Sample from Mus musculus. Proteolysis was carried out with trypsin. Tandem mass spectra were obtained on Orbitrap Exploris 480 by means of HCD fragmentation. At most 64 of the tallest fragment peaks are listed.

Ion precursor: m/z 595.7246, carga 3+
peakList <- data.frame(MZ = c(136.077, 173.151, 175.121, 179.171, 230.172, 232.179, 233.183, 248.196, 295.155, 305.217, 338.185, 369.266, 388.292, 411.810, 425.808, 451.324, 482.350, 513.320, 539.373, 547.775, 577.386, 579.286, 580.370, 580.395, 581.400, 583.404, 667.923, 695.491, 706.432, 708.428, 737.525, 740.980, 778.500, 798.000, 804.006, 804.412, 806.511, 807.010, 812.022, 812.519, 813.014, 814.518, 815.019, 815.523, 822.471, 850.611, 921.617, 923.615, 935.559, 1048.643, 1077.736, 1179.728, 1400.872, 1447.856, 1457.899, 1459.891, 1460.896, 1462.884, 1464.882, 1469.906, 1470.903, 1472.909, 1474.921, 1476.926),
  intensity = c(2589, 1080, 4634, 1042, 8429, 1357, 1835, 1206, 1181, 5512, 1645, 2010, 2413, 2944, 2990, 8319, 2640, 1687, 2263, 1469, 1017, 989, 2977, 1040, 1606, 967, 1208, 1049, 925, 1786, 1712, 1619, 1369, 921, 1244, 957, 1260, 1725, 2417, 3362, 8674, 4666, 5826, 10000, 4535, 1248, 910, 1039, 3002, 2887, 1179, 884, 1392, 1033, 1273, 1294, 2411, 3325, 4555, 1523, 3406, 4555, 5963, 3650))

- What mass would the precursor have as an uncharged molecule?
  Multiplying (m/z − 1.00728) by 3 gives a neutral mass of 1784.152 Da.

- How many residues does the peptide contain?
  Peptide length = 7 residues.

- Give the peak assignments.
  {"305.217": "cleaved tag", "369.266": "b1++", "425.808": "b2++", "451.324": "y1", "482.350": "b3++", "539.373": "b4++", "580.370": "y2", "667.923": "b6++", "708.428": "y3", "737.525": "b1", "822.471": "y4", "850.611": "b2", "935.559": "y5", "1048.643": "y6", "1077.736": "b4"}

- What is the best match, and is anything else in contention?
  (tmtpro)-K(tmtpro)LLNQEK(tmtpro) (confidence 99%)

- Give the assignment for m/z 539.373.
  The peak at m/z 539.373 comes from b4++, that is, the first 4 residues (KLLN), charge 2+.